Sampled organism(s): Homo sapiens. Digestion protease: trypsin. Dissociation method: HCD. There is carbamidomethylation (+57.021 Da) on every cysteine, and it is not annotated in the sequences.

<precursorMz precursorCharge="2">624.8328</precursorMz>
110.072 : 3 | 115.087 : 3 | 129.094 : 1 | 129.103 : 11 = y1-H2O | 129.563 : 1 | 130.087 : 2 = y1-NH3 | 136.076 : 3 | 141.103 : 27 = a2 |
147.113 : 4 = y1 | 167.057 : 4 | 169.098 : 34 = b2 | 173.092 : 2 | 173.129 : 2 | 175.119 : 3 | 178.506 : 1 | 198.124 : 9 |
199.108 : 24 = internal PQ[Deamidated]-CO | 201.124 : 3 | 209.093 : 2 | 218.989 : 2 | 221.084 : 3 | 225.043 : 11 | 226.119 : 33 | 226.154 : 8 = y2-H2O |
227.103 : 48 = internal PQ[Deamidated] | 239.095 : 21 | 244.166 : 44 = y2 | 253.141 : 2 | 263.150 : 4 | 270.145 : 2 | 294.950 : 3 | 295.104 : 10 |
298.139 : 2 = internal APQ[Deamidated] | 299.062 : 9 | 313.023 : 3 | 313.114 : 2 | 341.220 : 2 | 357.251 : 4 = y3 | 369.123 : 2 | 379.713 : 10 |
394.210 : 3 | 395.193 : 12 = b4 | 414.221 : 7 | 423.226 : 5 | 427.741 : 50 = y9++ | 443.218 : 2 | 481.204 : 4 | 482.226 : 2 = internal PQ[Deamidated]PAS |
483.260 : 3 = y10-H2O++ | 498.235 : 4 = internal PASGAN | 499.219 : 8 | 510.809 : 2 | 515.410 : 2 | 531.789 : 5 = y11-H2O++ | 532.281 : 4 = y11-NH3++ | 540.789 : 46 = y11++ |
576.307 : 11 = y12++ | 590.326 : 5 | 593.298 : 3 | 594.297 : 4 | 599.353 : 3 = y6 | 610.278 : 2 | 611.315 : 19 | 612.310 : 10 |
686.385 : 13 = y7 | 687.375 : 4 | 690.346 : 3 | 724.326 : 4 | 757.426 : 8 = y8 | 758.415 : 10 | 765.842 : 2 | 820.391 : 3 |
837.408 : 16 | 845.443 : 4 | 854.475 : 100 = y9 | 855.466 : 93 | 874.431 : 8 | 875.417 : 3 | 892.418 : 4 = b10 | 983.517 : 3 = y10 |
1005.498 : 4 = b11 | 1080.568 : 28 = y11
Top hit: PAPQ[Deamidated]PASGANIPK
Assignment confidence: 99%
Modified residues: deamidation on Q4; Elemental formula: C55H89N15O18; Monoisotopic mass: 1247.6510 Da; Error: +0.0 ppm; Intensity explained: 57%; Source protein: Triacylglycerol hydrolase DDHD2 (DDHD2, O94830); Location: 453-465; Protein's organism: Homo sapiens; Order not shown by the fragments: G8-N10